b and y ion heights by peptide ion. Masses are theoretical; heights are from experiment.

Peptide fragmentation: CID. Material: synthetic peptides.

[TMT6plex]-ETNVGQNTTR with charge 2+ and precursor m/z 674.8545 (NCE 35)
Masse 276.167 Int. 7 "y2";
Masse 338.672 Int. 3 "y6^2+";
Masse 359.213 Int. 53 "b1";
Masse 377.214 Int. 14 "y3";
Masse 445.228 Int. 14 "y8^2+";
Masse 460.260 Int. 17 "b2";
Masse 491.257 Int. 12 "y4";
Masse 574.303 Int. 100 "b3";
Masse 619.316 Int. 14 "y5";
Masse 676.337 Int. 2 "y6";
Masse 730.393 Int. 34 "b5";
Masse 775.406 Int. 26 "y7";
Masse 858.452 Int. 53 "b6";
Masse 889.449 Int. 33 "y8";
Masse 972.495 Int. 33 "b7";
Masse 990.496 Int. 95 "y9";
Masse 1073.542 Int. 17 "b8";
Masse 1174.590 Int. 29 "b9"

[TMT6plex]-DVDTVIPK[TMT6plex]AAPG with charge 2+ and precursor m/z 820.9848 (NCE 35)
Masse 345.197 Int. 5 "b1";
Masse 444.266 Int. 3 "b2";
Masse 559.292 Int. 24 "b3";
Masse 599.356 Int. 1 "y10^2+";
Masse 660.340 Int. 4 "b4";
Masse 663.905 Int. 11 "b8^2+";
Masse 672.424 Int. 1 "y5";
Masse 699.424 Int. 33 "b9^2+";
Masse 734.942 Int. 100 "b10^2+";
Masse 759.409 Int. 12 "b5";
Masse 769.477 Int. 29 "y6";
Masse 783.469 Int. 5 "b11^2+";
Masse 872.493 Int. 24 "b6";
Masse 882.561 Int. 7 "y7";
Masse 981.629 Int. 3 "y8";
Masse 1082.677 Int. 16 "y9";
Masse 1197.704 Int. 3 "y10";
Masse 1296.772 Int. 2 "y11"

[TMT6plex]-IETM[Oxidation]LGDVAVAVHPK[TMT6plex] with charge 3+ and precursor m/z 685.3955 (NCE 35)
Masse 305.697 Int. 7 "y3^2+";
Masse 343.254 Int. 12 "b1";
Masse 376.276 Int. 17 "y1";
Masse 472.297 Int. 7 "b2";
Masse 473.328 Int. 100 "y2";
Masse 475.803 Int. 5 "y7^2+";
Masse 525.337 Int. 5 "y8^2+";
Masse 573.345 Int. 2 "b3";
Masse 582.851 Int. 2 "y9^2+";
Masse 610.387 Int. 33 "y3";
Masse 611.361 Int. 12 "y10^2+";
Masse 667.903 Int. 10 "y11^2+";
Masse 709.456 Int. 12 "y4";
Masse 720.380 Int. 5 "b4";
Masse 780.493 Int. 12 "y5";
Masse 791.945 Int. 40 "y13^2+";
Masse 833.464 Int. 2 "b5";
Masse 856.466 Int. 2 "y14^2+";
Masse 879.561 Int. 5 "y6";
Masse 950.598 Int. 10 "y7";
Masse 1005.512 Int. 14 "b7";
Masse 1104.581 Int. 2 "b8";
Masse 1175.618 Int. 5 "b9";
Masse 1274.686 Int. 2 "b10";
Masse 1345.724 Int. 2 "b11";
Masse 1444.792 Int. 10 "b12"

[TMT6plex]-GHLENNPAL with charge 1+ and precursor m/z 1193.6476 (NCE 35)
Masse 424.251 Int. 7 "b2";
Masse 537.335 Int. 12 "b3";
Masse 666.377 Int. 19 "b4";
Masse 770.404 Int. 1 "y7";
Masse 780.420 Int. 22 "b5";
Masse 894.463 Int. 100 "b6";
Masse 907.463 Int. 6 "y8";
Masse 991.516 Int. 10 "b7";
Masse 1062.553 Int. 27 "b8"

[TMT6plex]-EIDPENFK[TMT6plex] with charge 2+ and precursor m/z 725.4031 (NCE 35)
Masse 359.213 Int. 7 "b1";
Masse 376.276 Int. 4 "y1";
Masse 472.297 Int. 5 "b2";
Masse 489.758 Int. 1 "y6^2+";
Masse 523.344 Int. 3 "y2";
Masse 587.324 Int. 92 "b3";
Masse 637.387 Int. 7 "y3";
Masse 813.419 Int. 4 "b5";
Masse 863.482 Int. 100 "y5";
Masse 927.462 Int. 2 "b6";
Masse 978.509 Int. 7 "y6";
Masse 1074.531 Int. 3 "b7";
Masse 1091.593 Int. 7 "y7"

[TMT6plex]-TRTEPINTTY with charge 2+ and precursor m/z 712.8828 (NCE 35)
Masse 283.129 Int. 10 "y2";
Masse 331.218 Int. 3 "b1";
Masse 384.177 Int. 2 "y3";
Masse 407.735 Int. 5 "b5^2+";
Masse 464.277 Int. 11 "b6^2+";
Masse 487.319 Int. 8 "b2";
Masse 498.219 Int. 2 "y4";
Masse 521.298 Int. 53 "b7^2+";
Masse 571.822 Int. 34 "b8^2+";
Masse 588.367 Int. 5 "b3";
Masse 622.346 Int. 100 "b9^2+";
Masse 717.409 Int. 7 "b4";
Masse 814.462 Int. 2 "b5";
Masse 837.399 Int. 1 "y7";
Masse 927.546 Int. 20 "b6";
Masse 1041.589 Int. 17 "b7";
Masse 1094.548 Int. 2 "y9";
Masse 1142.637 Int. 8 "b8";
Masse 1243.684 Int. 2 "b9"

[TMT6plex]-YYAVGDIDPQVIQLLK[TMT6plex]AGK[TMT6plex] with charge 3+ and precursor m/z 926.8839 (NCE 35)
Masse 376.276 Int. 3 "y1";
Masse 393.234 Int. 8 "b1";
Masse 431.300 Int. 2 "y4^2+";
Masse 433.297 Int. 8 "y2";
Masse 487.842 Int. 2 "y5^2+";
Masse 504.334 Int. 13 "y3";
Masse 544.384 Int. 3 "y6^2+";
Masse 556.297 Int. 10 "b2";
Masse 608.413 Int. 3 "y7^2+";
Masse 627.334 Int. 18 "b3";
Masse 664.955 Int. 8 "y8^2+";
Masse 714.489 Int. 6 "y9^2+";
Masse 726.402 Int. 20 "b4";
Masse 778.519 Int. 2 "y10^2+";
Masse 783.424 Int. 5 "b5";
Masse 827.045 Int. 100 "y11^2+";
Masse 861.592 Int. 20 "y4";
Masse 884.558 Int. 7 "y12^2+";
Masse 898.451 Int. 28 "b6";
Masse 941.101 Int. 13 "y13^2+";
Masse 974.676 Int. 14 "y5";
Masse 998.614 Int. 3 "y14^2+";
Masse 1011.535 Int. 11 "b7";
Masse 1027.125 Int. 20 "y15^2+";
Masse 1076.659 Int. 10 "y16^2+";
Masse 1087.760 Int. 9 "y6";
Masse 1112.177 Int. 9 "y17^2+";
Masse 1126.562 Int. 75 "b8";
Masse 1138.159 Int. 16 "b16^2+";
Masse 1173.677 Int. 12 "b17^2+";
Masse 1193.709 Int. 11 "y18^2+";
Masse 1202.188 Int. 4 "b18^2+";
Masse 1215.819 Int. 10 "y7";
Masse 1328.903 Int. 8 "y8";
Masse 1351.673 Int. 3 "b10";
Masse 1427.971 Int. 2 "y9";
Masse 1450.742 Int. 2 "b11";
Masse 1563.826 Int. 2 "b12";
Masse 1653.083 Int. 3 "y11"